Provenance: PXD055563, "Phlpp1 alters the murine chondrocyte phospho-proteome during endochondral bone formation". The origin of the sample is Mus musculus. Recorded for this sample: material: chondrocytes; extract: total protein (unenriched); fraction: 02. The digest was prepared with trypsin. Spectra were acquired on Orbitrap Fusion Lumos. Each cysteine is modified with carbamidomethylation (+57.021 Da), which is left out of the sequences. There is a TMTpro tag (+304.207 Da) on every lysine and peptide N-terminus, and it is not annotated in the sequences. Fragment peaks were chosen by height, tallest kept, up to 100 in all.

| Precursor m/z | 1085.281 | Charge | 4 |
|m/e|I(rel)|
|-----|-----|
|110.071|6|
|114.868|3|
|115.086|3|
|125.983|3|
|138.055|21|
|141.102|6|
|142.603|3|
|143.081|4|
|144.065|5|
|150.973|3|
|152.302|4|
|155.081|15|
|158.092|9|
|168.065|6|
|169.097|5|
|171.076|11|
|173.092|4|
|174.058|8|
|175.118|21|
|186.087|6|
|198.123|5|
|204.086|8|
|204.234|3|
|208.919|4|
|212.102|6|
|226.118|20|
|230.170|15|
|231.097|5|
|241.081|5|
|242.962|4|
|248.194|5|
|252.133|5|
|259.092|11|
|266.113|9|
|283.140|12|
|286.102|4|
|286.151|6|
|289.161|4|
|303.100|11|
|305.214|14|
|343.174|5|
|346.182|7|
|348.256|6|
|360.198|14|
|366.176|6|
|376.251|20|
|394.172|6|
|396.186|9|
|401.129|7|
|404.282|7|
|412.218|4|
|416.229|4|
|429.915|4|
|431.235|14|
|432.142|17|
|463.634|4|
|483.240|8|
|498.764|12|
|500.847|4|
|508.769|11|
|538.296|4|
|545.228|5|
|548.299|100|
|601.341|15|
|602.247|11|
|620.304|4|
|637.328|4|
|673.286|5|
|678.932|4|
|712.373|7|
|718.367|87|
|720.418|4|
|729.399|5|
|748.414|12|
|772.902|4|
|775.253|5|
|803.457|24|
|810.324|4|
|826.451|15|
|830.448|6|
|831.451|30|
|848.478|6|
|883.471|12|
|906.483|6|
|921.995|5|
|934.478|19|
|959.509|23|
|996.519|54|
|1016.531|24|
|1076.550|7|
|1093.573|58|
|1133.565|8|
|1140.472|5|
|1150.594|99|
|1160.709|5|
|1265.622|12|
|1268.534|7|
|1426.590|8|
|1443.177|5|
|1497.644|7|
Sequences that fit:
1. AGDP[Oxidation]GLQGP[Oxidation]AGAP[Oxidation]GEKGEP[Oxidation]GDDGP[Oxidation]SGLDGPP[Oxidation]GPQGLAGQR: 40%
2. other: 60%
Neutral mass: 4337.095 Da
Marked peaks: 175.118: y1, 360.198: y3, 431.235: y4, 601.341: y6, 729.399: y7, 826.451: y8, 883.471: y9, 996.519: y10, 498.764: y10(2+), 1093.573: y11, 1150.594: y12, 1265.622: y13, 376.251: b1, 548.299: b3, 718.367: b5, 831.451: b6, 959.509: b7, 1016.531: b8, 158.092: y1-NH3, 286.151: y2-NH3, 343.174: y3-NH3, 712.373: y7-NH3, 1076.550: y11-NH3, 1133.565: y12-NH3, 1443.177: b25-H2O(2+), 348.256: a1, 803.457: a6, 143.081: int. P[Oxidation]G-CO, 155.081: int. GP, 171.076: int. P[Oxidation]G, 186.087: int. QG, 198.123: int. PQ-CO, 226.118: int. PQ, 283.140: int. GPQ, 286.102: int. GDP[Oxidation], 396.186: int. P[Oxidation]GPQ, 401.129: int. P[Oxidation]GDD, 412.218: int. P[Oxidation]GLQ, 748.414: int. EKGE, 305.214: whole tag